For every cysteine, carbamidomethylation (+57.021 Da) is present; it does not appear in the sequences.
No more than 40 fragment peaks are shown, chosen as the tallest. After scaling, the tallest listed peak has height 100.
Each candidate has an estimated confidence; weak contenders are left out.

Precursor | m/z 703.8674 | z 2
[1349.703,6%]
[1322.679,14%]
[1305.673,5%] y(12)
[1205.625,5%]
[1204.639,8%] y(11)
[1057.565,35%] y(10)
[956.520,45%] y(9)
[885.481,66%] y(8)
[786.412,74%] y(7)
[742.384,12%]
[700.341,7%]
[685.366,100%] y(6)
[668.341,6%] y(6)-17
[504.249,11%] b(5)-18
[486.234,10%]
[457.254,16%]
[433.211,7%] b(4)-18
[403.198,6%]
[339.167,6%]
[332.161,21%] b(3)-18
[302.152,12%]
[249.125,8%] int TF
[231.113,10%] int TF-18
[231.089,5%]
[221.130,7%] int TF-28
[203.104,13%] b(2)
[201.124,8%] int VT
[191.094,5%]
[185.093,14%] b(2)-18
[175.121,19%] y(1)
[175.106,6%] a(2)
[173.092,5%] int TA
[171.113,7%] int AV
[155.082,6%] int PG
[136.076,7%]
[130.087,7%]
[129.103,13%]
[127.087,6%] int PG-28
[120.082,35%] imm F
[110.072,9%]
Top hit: TTFTAVTPGEQVR
Certainty: 0.99
Lower-ranked matches: nothing close
Modifications: none
Calculated monoisotopic mass: 1405.7201 Da
Mass error: +0.1 ppm
Matched intensity: 79%
From protein: Large ATP-binding protein (SRIMR7_42550, A0ABY3ZFE2)
Residues: 549-561
Residues whose order the peaks leave open: P8-V12

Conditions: Species sampled: Streptomyces rimosus subsp. rimosus. Multi-omics comparison of wild-type Streptomyces rimosus with a classical-mutagenesis oxytetracycline hyperproducer, and a derivative in which the oxytetracycline cluster was deleted, grown in mannitol minimal medium. Label-free proteomes were taken during the oxytetracycline production phase (24 h) in biological triplicates. The runs here are MaxQuant peak-list partitions that each contain spectra from all samples. Sample details: material: cells. Protein cleavage by trypsin. The mass spectrometer was Q Exactive HF. Fragment peaks have been charge-reduced to 1+ wherever their charge could be determined.